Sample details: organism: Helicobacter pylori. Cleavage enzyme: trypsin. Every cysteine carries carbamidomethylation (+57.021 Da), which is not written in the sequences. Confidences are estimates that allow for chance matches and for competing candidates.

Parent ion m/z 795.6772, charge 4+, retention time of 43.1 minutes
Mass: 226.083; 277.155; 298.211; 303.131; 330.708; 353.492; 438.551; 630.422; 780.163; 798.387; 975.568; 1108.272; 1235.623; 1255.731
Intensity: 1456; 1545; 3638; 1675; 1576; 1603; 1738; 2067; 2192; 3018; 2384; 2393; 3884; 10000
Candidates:
  VVVISVDEHDNIFVDDKPTNLEALSAVIK	0.60
Precursor neutral mass: 3178.680 Da
Ion assignments:
ion	m/z
b3	298.211
y6	630.422
y12	1255.731